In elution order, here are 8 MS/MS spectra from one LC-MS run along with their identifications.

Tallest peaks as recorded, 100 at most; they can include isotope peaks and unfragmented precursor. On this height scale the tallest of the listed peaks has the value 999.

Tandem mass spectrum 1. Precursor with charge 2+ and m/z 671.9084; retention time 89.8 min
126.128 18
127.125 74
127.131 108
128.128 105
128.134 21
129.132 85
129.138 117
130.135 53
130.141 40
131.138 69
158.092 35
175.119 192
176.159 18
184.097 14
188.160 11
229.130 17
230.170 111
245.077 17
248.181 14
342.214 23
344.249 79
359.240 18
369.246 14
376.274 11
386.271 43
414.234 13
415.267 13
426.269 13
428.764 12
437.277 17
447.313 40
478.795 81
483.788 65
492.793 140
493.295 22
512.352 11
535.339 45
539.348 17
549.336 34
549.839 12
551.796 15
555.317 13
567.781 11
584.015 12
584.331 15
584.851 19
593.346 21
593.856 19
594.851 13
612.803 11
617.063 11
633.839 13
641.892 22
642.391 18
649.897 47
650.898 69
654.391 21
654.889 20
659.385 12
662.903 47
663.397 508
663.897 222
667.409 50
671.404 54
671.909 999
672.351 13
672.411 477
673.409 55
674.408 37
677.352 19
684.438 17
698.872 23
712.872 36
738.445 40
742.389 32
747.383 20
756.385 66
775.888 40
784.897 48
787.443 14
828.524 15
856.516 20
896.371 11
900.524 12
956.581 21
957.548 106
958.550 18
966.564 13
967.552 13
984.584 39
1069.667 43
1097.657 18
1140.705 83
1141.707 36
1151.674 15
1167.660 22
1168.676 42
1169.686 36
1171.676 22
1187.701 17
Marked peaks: 126.128 [reporter] | 127.125 [reporter] | 127.131 [reporter] | 128.128 [reporter] | 128.134 [reporter] | 129.132 [reporter] | 129.138 [reporter] | 130.135 [reporter] | 130.141 [reporter] | 131.138 [reporter] | 158.092 [y1-NH3] | 175.119 [y1] | 229.130 [y2-NH3] | 230.170 [tag ion] | 342.214 [y3-NH3] | 359.240 [y3] | 386.271 [b1] | 414.234 [int. LQAT] | 426.269 [b2-NH3] | 428.764 [b6²⁺] | 483.788 [b7-H2O²⁺] | 492.793 [b7²⁺] | 493.295 [b7²⁺+i] | 539.348 [b3-NH3] | 549.336 [b8²⁺] | 549.839 [b8²⁺+i] | 584.851 [b9²⁺] | 659.385 [y6] | 662.903 [precursor-H2O²⁺] | 663.397 [precursor-NH3²⁺] | 663.897 [precursor-NH3²⁺+i] | 667.409 [b4-NH3] | 671.909 [precursor²⁺] | 672.411 [precursor²⁺+i] | 684.438 [b4] | 738.445 [b5-NH3] | 787.443 [y7] | 828.524 [a6] | 856.516 [b6] | 900.524 [y8] | 956.581 [a7] | 957.548 [y9] | 958.550 [y9+i] | 966.564 [b7-H2O] | 967.552 [b7-NH3] | 984.584 [b7] | 1069.667 [a8] | 1097.657 [b8] | 1151.674 [b9-NH3]
Rank 1: (tmt)-RGLQATQLAR, probability 0.99
Share of listed intensity explained: 74% | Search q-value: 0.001 | Order not fixed by the main ion series: A5-T6

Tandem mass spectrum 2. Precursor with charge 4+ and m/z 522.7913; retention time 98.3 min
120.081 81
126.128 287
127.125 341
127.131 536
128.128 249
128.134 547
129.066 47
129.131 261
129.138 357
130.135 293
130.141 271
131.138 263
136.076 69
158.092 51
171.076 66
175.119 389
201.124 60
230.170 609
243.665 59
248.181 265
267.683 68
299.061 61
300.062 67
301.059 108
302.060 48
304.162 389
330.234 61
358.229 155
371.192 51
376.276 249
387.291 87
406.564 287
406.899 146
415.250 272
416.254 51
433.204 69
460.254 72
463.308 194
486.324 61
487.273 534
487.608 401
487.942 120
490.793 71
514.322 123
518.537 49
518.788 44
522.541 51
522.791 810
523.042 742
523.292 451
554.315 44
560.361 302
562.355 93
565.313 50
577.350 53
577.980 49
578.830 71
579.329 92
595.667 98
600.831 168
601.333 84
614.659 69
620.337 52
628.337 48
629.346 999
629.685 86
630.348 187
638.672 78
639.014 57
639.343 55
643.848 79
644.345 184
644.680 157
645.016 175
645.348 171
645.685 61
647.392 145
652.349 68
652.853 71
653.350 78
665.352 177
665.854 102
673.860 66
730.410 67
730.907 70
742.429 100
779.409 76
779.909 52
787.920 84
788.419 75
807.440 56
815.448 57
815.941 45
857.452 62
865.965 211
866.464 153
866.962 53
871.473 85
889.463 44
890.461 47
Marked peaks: 126.128 [reporter] | 127.125 [reporter] | 127.131 [reporter] | 128.128 [reporter] | 128.134 [reporter] | 129.131 [reporter] | 129.138 [reporter] | 130.135 [reporter] | 130.141 [reporter] | 131.138 [reporter] | 158.092 [y1-NH3] | 175.119 [y1] | 230.170 [tag ion] | 304.162 [y2] | 330.234 [a1] | 358.229 [b1] | 406.564 [y8³⁺] | 406.899 [y8³⁺+i] | 415.250 [b2] | 416.254 [b2+i] | 433.204 [y3] | 460.254 [y5²⁺] | 486.324 [a3] | 487.273 [y10³⁺] | 487.608 [y10³⁺+i] | 487.942 [y10³⁺+2i] | 514.322 [b3] | 518.537 [precursor-NH3⁴⁺] | 518.788 [precursor-NH3⁴⁺+i] | 522.791 [precursor⁴⁺] | 523.042 [precursor⁴⁺+i] | 523.292 [precursor⁴⁺+2i] | 565.313 [y7-NH3²⁺] | 595.667 [b12³⁺] | 600.831 [y8-NH3²⁺] | 601.333 [y8-NH3²⁺+i] | 629.346 [b4] | 630.348 [b4+i] | 665.352 [y9-NH3²⁺] | 665.854 [y9-NH3²⁺+i] | 673.860 [y9²⁺] | 730.410 [y10²⁺] | 730.907 [y10²⁺+i] | 742.429 [b5] | 779.409 [y11-NH3²⁺] | 779.909 [y11-NH3²⁺+i] | 787.920 [y11²⁺] | 788.419 [y11²⁺+i] | 857.452 [y13-NH3²⁺] | 865.965 [y13²⁺] | 866.464 [y13²⁺+i] | 866.962 [y13²⁺+2i] | 871.473 [b6]
Rank 1: (tmt)-QGVDIEAARK(tmt)EEER, probability 0.99
Share of listed intensity explained: 74% | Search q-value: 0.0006 | Order not fixed by the main ion series: A7-R9, K10-E11

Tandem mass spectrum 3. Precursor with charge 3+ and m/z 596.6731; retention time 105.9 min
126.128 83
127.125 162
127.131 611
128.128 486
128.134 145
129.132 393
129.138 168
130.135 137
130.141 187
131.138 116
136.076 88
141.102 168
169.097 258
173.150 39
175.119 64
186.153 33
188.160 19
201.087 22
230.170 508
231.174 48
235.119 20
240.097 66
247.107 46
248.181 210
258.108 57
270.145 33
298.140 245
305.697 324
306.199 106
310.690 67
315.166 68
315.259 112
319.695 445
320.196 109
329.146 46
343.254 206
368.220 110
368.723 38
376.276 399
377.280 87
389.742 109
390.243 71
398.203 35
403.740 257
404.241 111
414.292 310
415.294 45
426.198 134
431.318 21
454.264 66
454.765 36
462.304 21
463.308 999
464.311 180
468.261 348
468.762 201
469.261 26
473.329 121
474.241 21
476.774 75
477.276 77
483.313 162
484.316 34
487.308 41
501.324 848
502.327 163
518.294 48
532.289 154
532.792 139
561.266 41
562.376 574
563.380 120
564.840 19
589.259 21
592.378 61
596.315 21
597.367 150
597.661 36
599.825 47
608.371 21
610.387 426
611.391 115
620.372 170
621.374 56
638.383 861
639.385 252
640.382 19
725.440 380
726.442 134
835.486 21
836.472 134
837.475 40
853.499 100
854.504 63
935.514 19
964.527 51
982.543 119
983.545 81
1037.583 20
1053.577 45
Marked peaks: 126.128 [reporter] | 127.125 [reporter] | 127.131 [reporter] | 128.128 [reporter] | 128.134 [reporter] | 129.132 [reporter] | 129.138 [reporter] | 130.135 [reporter] | 130.141 [reporter] | 131.138 [reporter] | 136.076 [Y immonium] | 141.102 [int. PA-CO] | 169.097 [int. PA] | 201.087 [int. AE] | 230.170 [tag ion] | 231.174 [tag ion+i] | 235.119 [int. HP] | 240.097 [int. EQ-H2O] | 258.108 [int. EQ] | 298.140 [int. PAE] | 310.690 [b4-H2O²⁺] | 315.259 [a1] | 319.695 [b4²⁺] | 320.196 [b4²⁺+i] | 329.146 [int. AEQ] | 343.254 [b1] | 368.220 [b5²⁺] | 368.723 [b5²⁺+i] | 376.276 [y1] | 377.280 [y1+i] | 403.740 [b6²⁺] | 404.241 [b6²⁺+i] | 414.292 [b2] | 415.294 [b2+i] | 426.198 [int. PAEQ] | 463.308 [y2] | 464.311 [y2+i] | 468.261 [b7²⁺] | 468.762 [b7²⁺+i] | 469.261 [b7²⁺+2i] | 473.329 [a3] | 483.313 [b3-H2O] | 484.316 [b3-H2O+i] | 501.324 [b3] | 502.327 [b3+i] | 532.289 [b8²⁺] | 532.792 [b8²⁺+i] | 562.376 [y3] | 563.380 [y3+i] | 589.259 [int. PAEQY] | 610.387 [a4] | 611.391 [a4+i] | 620.372 [b4-H2O] | 621.374 [b4-H2O+i] | 638.383 [b4] | 639.385 [b4+i] | 725.440 [y4] | 726.442 [y4+i] | 835.486 [y5-H2O] | 836.472 [y5-NH3] | 837.475 [y5-NH3+i] | 853.499 [y5] | 854.504 [y5+i] | 935.514 [b7] | 964.527 [y6-H2O] | 982.543 [y6] | 983.545 [y6+i] | 1053.577 [y7]
Rank 1: (tmt)-IASHPAEQYVSK(tmt), probability 0.99
Share of listed intensity explained: 87% | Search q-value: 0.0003 | Order not fixed by the main ion series: none

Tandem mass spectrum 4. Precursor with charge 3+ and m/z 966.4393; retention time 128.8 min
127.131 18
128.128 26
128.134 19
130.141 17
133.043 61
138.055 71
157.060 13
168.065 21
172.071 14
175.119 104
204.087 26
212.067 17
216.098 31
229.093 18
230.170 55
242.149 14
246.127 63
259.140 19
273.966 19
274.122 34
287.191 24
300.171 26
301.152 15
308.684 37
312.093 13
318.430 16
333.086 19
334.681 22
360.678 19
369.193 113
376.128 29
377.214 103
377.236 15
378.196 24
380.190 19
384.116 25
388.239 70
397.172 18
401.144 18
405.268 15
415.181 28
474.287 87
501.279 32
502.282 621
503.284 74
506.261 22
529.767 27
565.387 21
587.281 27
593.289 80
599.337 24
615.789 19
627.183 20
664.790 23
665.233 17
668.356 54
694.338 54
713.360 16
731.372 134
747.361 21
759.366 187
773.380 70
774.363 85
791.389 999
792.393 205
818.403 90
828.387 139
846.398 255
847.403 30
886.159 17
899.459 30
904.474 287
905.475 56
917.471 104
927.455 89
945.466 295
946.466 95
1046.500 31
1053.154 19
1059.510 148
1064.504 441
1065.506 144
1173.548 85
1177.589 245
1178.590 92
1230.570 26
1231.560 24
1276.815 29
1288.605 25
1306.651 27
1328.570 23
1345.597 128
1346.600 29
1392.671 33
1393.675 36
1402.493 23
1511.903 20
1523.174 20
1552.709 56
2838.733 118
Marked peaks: 127.131 [reporter] | 128.128 [reporter] | 128.134 [reporter] | 130.141 [reporter] | 133.043 [C(cam) immonium] | 172.071 [int. NG] | 175.119 [y1] | 216.098 [int. TN] | 229.093 [int. NN] | 230.170 [tag ion] | 242.149 [int. QL] | 246.127 [int. LC(cam)-CO] | 259.140 [y2-NH3] | 274.122 [int. LC(cam)] | 287.191 [b1] | 301.152 [int. SVN] | 333.086 [int. GDC(cam)] | 376.128 [int. C(cam)SQ] | 377.214 [y3] | 388.239 [b2] | 401.144 [int. NNGD] | 415.181 [int. PTSE] | 474.287 [a3] | 502.282 [b3] | 503.284 [b3+i] | 506.261 [y4] | 593.289 [y5] | 599.337 [b4] | 694.338 [y6] | 731.372 [a5] | 759.366 [b5] | 773.380 [y7-H2O] | 774.363 [y7-NH3] | 791.389 [y7] | 792.393 [y7+i] | 818.403 [a6] | 828.387 [b6-H2O] | 846.398 [b6] | 847.403 [b6+i] | 904.474 [y8] | 905.475 [y8+i] | 917.471 [a7] | 927.455 [b7-H2O] | 945.466 [b7] | 946.466 [b7+i] | 1046.500 [y9-H2O] | 1059.510 [b8] | 1064.504 [y9] | 1065.506 [y9+i] | 1173.548 [b9] | 1177.589 [y10] | 1178.590 [y10+i] | 1230.570 [b10] | 1328.570 [b11-NH3] | 1345.597 [b11] | 1346.600 [b11+i] | 1392.671 [y12] | 1393.675 [y12+i] | 1552.709 [y13]
Rank 1: (tmt)-GTNPC(cam)SVNNGDC(cam)SQLC(cam)LPTSETTR, probability 0.99
Share of listed intensity explained: 85% | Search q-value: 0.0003 | Order not fixed by the main ion series: S13-Q14

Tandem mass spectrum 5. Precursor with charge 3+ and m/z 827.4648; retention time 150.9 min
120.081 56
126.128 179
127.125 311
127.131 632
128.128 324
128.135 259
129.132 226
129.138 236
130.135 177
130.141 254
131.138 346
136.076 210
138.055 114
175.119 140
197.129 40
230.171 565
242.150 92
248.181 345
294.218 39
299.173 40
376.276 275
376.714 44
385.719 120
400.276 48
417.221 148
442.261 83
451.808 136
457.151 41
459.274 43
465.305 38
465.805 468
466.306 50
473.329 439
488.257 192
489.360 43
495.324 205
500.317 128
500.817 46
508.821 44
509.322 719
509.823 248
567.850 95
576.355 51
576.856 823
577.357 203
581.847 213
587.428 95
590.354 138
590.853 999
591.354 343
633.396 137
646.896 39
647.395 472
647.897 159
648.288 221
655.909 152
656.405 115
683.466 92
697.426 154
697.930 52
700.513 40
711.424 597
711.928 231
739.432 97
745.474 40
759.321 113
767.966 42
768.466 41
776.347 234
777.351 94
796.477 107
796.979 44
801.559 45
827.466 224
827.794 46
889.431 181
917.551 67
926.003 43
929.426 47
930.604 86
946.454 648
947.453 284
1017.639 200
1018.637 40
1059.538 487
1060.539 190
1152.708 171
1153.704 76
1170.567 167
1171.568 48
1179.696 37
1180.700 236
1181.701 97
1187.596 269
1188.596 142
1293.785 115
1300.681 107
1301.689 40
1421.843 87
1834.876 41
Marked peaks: 126.128 [reporter] | 127.125 [reporter] | 127.131 [reporter] | 128.128 [reporter] | 128.135 [reporter] | 129.132 [reporter] | 129.138 [reporter] | 130.135 [reporter] | 130.141 [reporter] | 131.138 [reporter] | 136.076 [Y immonium] | 175.119 [y1] | 230.171 [tag ion] | 242.150 [int. IQ] | 294.218 [b1²⁺] | 299.173 [int. QLG] | 417.221 [y5] | 465.805 [b4²⁺] | 466.306 [b4²⁺+i] | 488.257 [y6] | 500.317 [b5-H2O²⁺] | 500.817 [b5-H2O²⁺+i] | 509.322 [b5²⁺] | 509.823 [b5²⁺+i] | 581.847 [b6-H2O²⁺] | 587.428 [b1] | 590.853 [b6²⁺] | 591.354 [b6²⁺+i] | 647.395 [b7²⁺] | 647.897 [b7²⁺+i] | 648.288 [y7] | 700.513 [b2] | 711.424 [b8²⁺] | 711.928 [b8²⁺+i] | 759.321 [y8-NH3] | 767.966 [b9²⁺] | 768.466 [b9²⁺+i] | 776.347 [y8] | 777.351 [y8+i] | 796.477 [b10²⁺] | 796.979 [b10²⁺+i] | 801.559 [b3] | 827.466 [precursor³⁺] | 827.794 [precursor³⁺+i] | 889.431 [y9] | 929.426 [y10-NH3] | 930.604 [b4] | 946.454 [y10] | 947.453 [y10+i] | 1017.639 [b5] | 1018.637 [b5+i] | 1059.538 [y11] | 1060.539 [y11+i] | 1152.708 [a6] | 1153.704 [a6+i] | 1170.567 [y12-NH3] | 1171.568 [y12-NH3+i] | 1180.700 [b6] | 1181.701 [b6+i] | 1187.596 [y12] | 1188.596 [y12+i] | 1293.785 [b7] | 1300.681 [y13] | 1301.689 [y13+i] | 1421.843 [b8]
Rank 1: (tmt)-K(tmt)LTESYIQLGLQC(cam)AGGAGR, probability 0.99
Share of listed intensity explained: 76% | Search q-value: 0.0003 | Order not fixed by the main ion series: G15-G18

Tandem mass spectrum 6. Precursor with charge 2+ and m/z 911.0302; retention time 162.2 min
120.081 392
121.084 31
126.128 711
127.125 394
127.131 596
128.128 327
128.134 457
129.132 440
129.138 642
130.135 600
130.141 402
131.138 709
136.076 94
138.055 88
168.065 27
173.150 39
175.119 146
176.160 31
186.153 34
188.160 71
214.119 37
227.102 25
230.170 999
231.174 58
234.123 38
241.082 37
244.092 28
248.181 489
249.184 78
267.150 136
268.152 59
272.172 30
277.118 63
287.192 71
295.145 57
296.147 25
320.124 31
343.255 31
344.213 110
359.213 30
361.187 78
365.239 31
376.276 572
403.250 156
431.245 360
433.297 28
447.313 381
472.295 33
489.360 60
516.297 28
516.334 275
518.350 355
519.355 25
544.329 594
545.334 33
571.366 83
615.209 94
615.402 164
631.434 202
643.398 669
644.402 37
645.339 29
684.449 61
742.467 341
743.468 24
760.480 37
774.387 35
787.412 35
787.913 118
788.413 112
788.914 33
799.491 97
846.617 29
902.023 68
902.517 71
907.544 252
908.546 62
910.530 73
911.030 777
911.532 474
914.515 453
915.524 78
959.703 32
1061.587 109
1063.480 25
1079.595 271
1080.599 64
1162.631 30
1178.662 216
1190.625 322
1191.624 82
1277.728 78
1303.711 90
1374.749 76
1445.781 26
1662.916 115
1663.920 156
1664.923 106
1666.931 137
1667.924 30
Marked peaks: 120.081 [F immonium] | 121.084 [F immonium+i] | 126.128 [reporter] | 127.125 [reporter] | 127.131 [reporter] | 128.128 [reporter] | 128.134 [reporter] | 129.132 [reporter] | 129.138 [reporter] | 130.135 [reporter] | 130.141 [reporter] | 131.138 [reporter] | 230.170 [tag ion] | 231.174 [tag ion+i] | 277.118 [int. FE] | 287.192 [b1] | 320.124 [int. GDF] | 344.213 [b2] | 376.276 [y1] | 403.250 [a3] | 431.245 [b3] | 447.313 [y2] | 516.334 [a4] | 518.350 [y3] | 519.355 [y3+i] | 544.329 [b4] | 545.334 [b4+i] | 615.402 [a5] | 631.434 [y4] | 643.398 [b5] | 644.402 [b5+i] | 742.467 [b6] | 743.468 [b6+i] | 760.480 [y5] | 799.491 [b7] | 902.023 [precursor-H2O²⁺] | 902.517 [precursor-H2O²⁺+i] | 907.544 [y6] | 908.546 [y6+i] | 911.030 [precursor²⁺] | 911.532 [precursor²⁺+i] | 914.515 [b8] | 915.524 [b8+i] | 1061.587 [b9] | 1079.595 [y8] | 1080.599 [y8+i] | 1162.631 [a10] | 1178.662 [y9] | 1190.625 [b10] | 1191.624 [b10+i] | 1277.728 [y10] | 1303.711 [b11] | 1374.749 [b12] | 1445.781 [b13]
Rank 1: (tmt)-GGSLVVGDFEIAAK(tmt), probability 0.99
Share of listed intensity explained: 82% | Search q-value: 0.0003 | Order not fixed by the main ion series: none

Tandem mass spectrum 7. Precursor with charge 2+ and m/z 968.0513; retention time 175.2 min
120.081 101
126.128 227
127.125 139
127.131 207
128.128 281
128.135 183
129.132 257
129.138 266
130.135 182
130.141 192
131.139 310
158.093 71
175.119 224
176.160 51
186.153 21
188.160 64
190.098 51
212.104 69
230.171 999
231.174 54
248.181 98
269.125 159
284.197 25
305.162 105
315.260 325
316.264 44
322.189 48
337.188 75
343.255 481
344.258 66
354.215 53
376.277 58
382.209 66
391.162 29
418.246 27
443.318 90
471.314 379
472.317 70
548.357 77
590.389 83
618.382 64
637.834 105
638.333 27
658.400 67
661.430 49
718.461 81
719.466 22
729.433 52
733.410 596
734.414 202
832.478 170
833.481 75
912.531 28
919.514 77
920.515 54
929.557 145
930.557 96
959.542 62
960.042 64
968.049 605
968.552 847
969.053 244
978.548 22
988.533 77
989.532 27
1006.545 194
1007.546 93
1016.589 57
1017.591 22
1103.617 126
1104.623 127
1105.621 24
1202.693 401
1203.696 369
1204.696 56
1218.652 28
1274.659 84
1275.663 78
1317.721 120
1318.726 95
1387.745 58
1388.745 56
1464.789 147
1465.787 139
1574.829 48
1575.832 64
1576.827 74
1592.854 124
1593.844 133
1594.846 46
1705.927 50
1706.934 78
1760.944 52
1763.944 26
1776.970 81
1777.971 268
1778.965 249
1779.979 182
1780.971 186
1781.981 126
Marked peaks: 120.081 [F immonium] | 126.128 [reporter] | 127.125 [reporter] | 127.131 [reporter] | 128.128 [reporter] | 128.135 [reporter] | 129.132 [reporter] | 129.138 [reporter] | 130.135 [reporter] | 130.141 [reporter] | 131.139 [reporter] | 158.093 [y1-NH3] | 175.119 [y1] | 212.104 [int. PN] | 230.171 [tag ion] | 231.174 [tag ion+i] | 269.125 [int. PNG] | 284.197 [int. GIL] | 305.162 [y2-NH3] | 315.260 [a1] | 316.264 [a1+i] | 322.189 [y2] | 343.255 [b1] | 344.258 [b1+i] | 382.209 [int. PNGI] | 391.162 [int. QFD] | 418.246 [y3-NH3] | 443.318 [a2] | 471.314 [b2] | 472.317 [b2+i] | 548.357 [y4] | 590.389 [a3] | 618.382 [b3] | 718.461 [y6] | 719.466 [y6+i] | 733.410 [b4] | 734.414 [b4+i] | 832.478 [b5] | 833.481 [b5+i] | 912.531 [y8-NH3] | 919.514 [b6] | 920.515 [b6+i] | 929.557 [y8] | 930.557 [y8+i] | 959.542 [precursor-NH3²⁺] | 960.042 [precursor-NH3²⁺+i] | 968.049 [precursor²⁺] | 968.552 [precursor²⁺+i] | 969.053 [precursor²⁺+2i] | 978.548 [a7] | 988.533 [b7-H2O] | 989.532 [b7-H2O+i] | 1006.545 [b7] | 1007.546 [b7+i] | 1016.589 [y9] | 1017.591 [y9+i] | 1103.617 [y10] | 1104.623 [y10+i] | 1105.621 [y10+2i] | 1202.693 [y11] | 1203.696 [y11+i] | 1204.696 [y11+2i] | 1274.659 [b10] | 1275.663 [b10+i] | 1317.721 [y12] | 1318.726 [y12+i] | 1387.745 [b11] | 1388.745 [b11+i] | 1464.789 [y13] | 1465.787 [y13+i] | 1574.829 [y14-H2O] | 1575.832 [y14-NH3] | 1576.827 [y14-NH3+i] | 1592.854 [y14] | 1593.844 [y14+i] | 1594.846 [y14+2i]
Rank 1: (tmt)-LQFDVSSPNGILLFR, probability 0.99
Share of listed intensity explained: 85% | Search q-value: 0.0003 | Order not fixed by the main ion series: P8-N9

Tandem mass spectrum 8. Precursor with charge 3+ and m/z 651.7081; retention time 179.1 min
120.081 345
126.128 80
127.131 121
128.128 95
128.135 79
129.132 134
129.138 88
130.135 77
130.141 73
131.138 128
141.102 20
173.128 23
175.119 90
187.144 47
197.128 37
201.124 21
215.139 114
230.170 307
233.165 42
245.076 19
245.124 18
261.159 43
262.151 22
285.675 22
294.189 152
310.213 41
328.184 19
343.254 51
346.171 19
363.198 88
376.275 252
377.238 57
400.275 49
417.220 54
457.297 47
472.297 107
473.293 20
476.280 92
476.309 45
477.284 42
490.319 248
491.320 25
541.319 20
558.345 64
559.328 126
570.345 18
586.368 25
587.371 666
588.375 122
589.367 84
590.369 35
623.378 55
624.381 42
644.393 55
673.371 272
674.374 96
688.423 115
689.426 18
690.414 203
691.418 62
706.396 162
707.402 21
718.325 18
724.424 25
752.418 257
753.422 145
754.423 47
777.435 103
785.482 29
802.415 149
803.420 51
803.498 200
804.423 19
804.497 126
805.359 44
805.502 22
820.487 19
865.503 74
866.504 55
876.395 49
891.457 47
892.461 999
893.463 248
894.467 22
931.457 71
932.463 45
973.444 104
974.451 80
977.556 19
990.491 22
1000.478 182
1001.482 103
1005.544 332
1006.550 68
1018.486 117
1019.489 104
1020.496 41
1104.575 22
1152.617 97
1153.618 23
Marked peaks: 120.081 [F immonium] | 126.128 [reporter] | 127.131 [reporter] | 128.128 [reporter] | 128.135 [reporter] | 129.132 [reporter] | 129.138 [reporter] | 130.135 [reporter] | 130.141 [reporter] | 131.138 [reporter] | 187.144 [int. LT-CO] | 197.128 [int. LT-H2O] | 215.139 [int. LT] | 230.170 [tag ion] | 233.165 [int. IF-CO] | 261.159 [int. IF] | 285.675 [y3-NH3²⁺] | 294.189 [y3²⁺] | 343.254 [b1] | 376.275 [y1] | 472.297 [b2] | 473.293 [y2-NH3] | 490.319 [y2] | 491.320 [y2+i] | 541.319 [b3-H2O] | 559.328 [b3] | 570.345 [y3-NH3] | 587.371 [y3] | 588.375 [y3+i] | 688.423 [y4] | 689.426 [y4+i] | 706.396 [b4] | 707.402 [b4+i] | 777.435 [b5] | 892.461 [b6] | 893.463 [b6+i] | 894.467 [b6+2i] | 977.556 [a7] | 1005.544 [b7] | 1006.550 [b7+i] | 1152.617 [b8] | 1153.618 [b8+i]
Rank 1: (tmt)-LESFADIFLTPNK(tmt), probability 0.99
Share of listed intensity explained: 59% | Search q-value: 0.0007 | Order not fixed by the main ion series: none
Another precursor seems to contribute: (tmt)-FVFEIIPASWDQNR (3+, m/z 651.01): 175.119 [y1] | 417.220 [y3] | 476.309 [b2] | 623.378 [b3] | 718.325 [y5] | 752.418 [b4] | 805.359 [y6] | 865.503 [b5] | 876.395 [y7] | 973.444 [y8]

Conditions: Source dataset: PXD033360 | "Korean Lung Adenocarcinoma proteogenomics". Species: Homo sapiens. Conditions of this sample: material: lung tissue; clinical group: never-smoker lung adenocarcinoma without EGFR or ALK alteration; extract: tryptic peptides, high-pH reversed-phase fraction, global proteome; fraction: 22. Proteolytic enzyme: trypsin. MS instrument: Q Exactive | fragmentation: HCD.